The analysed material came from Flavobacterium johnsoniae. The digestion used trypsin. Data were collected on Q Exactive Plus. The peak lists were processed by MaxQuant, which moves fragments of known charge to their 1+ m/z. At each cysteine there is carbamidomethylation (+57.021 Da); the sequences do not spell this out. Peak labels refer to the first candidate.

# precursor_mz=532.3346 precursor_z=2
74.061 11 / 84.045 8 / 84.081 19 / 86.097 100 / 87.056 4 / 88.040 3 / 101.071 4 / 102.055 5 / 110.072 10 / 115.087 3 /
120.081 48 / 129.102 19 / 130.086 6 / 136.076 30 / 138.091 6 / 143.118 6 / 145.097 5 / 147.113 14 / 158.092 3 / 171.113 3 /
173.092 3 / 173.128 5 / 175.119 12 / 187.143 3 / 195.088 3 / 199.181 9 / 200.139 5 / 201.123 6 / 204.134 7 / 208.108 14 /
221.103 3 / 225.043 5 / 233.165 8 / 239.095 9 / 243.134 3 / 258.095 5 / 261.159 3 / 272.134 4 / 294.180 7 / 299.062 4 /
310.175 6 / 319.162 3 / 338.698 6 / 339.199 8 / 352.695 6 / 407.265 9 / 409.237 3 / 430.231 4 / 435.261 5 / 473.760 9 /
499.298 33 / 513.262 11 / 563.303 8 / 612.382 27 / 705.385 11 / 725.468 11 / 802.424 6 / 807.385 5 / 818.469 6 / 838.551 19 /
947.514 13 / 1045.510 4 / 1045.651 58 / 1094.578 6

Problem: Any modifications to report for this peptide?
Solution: None.

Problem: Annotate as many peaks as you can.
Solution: 84.045: immonium Q-NH3; 86.097: immonium L/I; 101.071: a1; 158.092: y1-NH3; 175.119: y1; 208.108: b2-H2O; 339.199: b3; 435.261: b4-NH3; 499.298: y5; 612.382: y6; 725.468: y7; 838.551: y8

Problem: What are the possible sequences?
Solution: QPIIIGPLGR (prob. 0.99)

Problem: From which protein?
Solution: CarboxypepD_reg-like domain-containing protein (SAMN05444388_101465, A0A1M5GLI3), residues 682 to 691; number of other genes with the same peptide: 1.

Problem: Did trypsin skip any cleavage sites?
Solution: No site was missed.

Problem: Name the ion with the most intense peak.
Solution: The ion immonium L/I gives the peak at m/z 86.097; it corresponds to the immonium ion of leucine or isoleucine.